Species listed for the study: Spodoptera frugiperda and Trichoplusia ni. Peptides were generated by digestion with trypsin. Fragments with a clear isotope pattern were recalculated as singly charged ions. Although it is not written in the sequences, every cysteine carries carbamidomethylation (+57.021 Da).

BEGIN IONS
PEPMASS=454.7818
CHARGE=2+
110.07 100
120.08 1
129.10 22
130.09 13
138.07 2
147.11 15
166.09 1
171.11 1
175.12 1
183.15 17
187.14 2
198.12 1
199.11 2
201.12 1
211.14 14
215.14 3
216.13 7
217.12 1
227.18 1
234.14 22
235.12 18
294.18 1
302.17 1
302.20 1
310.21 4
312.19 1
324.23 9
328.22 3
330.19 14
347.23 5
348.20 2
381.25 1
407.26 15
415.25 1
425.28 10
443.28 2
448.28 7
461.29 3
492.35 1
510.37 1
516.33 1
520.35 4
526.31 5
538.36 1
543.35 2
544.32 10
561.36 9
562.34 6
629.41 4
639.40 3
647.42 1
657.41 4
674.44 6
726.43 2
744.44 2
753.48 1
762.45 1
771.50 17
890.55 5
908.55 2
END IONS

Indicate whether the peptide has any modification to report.
No reportable modification.

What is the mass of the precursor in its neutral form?
907.549 Da, where the mass equals 2 times (m/z − 1.00728).

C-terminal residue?
Lysine, written K.

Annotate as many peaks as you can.
147.11 [y1 +K] | 234.14 [y2 +S] | 347.23 [y3 +I] | 448.28 [y4 +T] | 561.36 [y5 +L] | 674.44 [y6 +I] | 771.50 [y7 +P] | 235.12 [b2 +HP] | 461.29 [b4 +IL] | 562.34 [b5 +T] | 762.45 [b7 +IS] | 129.10 [y1-H2O] | 130.09 [y1-NH3] | 216.13 [y2-H2O] | 217.12 [y2-NH3] | 543.35 [y5-H2O] | 753.48 [y7-H2O] | 330.19 [b3-H2O] | 443.28 [b4-H2O] | 544.32 [b5-H2O] | 657.41 [b6-H2O] | 744.44 [b7-H2O] | 908.55 [parent] | 183.15 [internal PI-CO] | 187.14 [internal LT-CO] | 201.12 [internal IS] | 211.14 [internal PI] | 215.14 [internal LT] | 227.18 [internal IL] | 302.17 [internal TIS] | 310.21 [internal ILT-H2O] | 324.23 [internal PIL] | 328.22 [internal ILT] | 415.25 [internal LTIS] | 425.28 [internal PILT] | 538.36 [internal PILTI] | 110.07 [H immonium]

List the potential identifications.
HPILTISK, 99%

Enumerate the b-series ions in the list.
b2, b4, b5 and b7.

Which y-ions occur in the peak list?
y1, y2, y3, y4, y5, y6 and y7.